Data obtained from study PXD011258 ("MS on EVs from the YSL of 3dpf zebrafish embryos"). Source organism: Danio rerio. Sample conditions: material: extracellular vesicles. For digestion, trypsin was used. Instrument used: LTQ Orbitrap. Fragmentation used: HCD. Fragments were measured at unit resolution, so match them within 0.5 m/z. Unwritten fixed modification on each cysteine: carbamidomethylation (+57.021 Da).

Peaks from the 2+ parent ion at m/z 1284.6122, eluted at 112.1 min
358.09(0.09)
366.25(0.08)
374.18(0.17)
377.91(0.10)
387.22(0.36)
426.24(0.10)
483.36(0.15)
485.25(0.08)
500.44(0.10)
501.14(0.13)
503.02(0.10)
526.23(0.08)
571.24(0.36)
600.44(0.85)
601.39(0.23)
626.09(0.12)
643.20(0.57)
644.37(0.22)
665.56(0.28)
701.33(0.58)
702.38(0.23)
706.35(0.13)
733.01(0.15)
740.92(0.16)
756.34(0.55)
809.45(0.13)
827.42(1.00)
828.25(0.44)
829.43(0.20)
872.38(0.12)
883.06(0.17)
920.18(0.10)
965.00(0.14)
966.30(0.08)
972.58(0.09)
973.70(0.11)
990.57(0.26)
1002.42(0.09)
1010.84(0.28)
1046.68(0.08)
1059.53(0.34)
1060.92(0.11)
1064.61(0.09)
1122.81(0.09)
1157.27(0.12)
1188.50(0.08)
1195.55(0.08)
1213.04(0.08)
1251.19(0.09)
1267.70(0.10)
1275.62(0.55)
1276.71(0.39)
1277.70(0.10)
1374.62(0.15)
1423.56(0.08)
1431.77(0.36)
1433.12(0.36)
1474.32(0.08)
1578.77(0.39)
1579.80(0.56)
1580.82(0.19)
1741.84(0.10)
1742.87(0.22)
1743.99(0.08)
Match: [+26.0157]-ETPECLAYFGVSESTGLTPEQVK
Estimated confidence: fairly confident, 90%
Also possible: nothing close
Monoisotopic mass: 2567.2101 Da
Bonds covered: 12 of 22
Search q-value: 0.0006
Organism: Danio rerio
Assignments: 374.18: y3; 485.25: y4-H2O; 600.44: y5; 601.39: y5 iso1; 643.20: b5; 644.37: b5 iso1; 701.33: y6; 702.38: y6 iso1; 756.34: b6; 809.45: b7-H2O; 827.42: b7; 828.25: b7 iso1; 972.58: y9; 1059.53: y10; 1188.50: y11; 1374.62: y13; 1431.77: y14; 1578.77: y15; 1741.84: y16